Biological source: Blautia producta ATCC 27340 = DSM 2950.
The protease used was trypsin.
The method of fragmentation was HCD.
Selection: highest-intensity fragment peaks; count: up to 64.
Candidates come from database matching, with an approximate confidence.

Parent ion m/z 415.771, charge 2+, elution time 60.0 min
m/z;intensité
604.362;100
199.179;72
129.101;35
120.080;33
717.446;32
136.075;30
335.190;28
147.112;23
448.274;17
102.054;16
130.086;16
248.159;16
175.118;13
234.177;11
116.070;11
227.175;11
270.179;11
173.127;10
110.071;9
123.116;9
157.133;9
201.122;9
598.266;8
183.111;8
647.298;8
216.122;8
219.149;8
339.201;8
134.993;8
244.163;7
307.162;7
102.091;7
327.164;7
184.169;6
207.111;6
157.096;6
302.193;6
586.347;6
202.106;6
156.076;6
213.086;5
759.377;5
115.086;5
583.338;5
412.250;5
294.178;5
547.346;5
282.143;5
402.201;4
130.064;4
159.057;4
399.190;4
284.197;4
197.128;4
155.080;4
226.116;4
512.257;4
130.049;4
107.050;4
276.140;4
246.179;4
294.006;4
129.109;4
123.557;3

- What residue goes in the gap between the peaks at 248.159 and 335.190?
  Observed 87.031, residue mass 87.032, matched to serine (S).

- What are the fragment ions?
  {"129.101": "y1-H2O", "130.086": "y1-NH3", "147.112": "y1", "157.096": "int GV", "173.127": "int LS-CO", "183.111": "int LS-H2O", "199.179": "a2", "201.122": "int LS", "227.175": "b2", "248.159": "y2", "270.179": "int LGV", "284.197": "b3", "335.190": "y3", "448.274": "y4", "547.346": "y5", "586.347": "y6-H2O", "604.362": "y6", "717.446": "y7"}

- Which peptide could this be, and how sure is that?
  LLGVLSTK - secure, 99%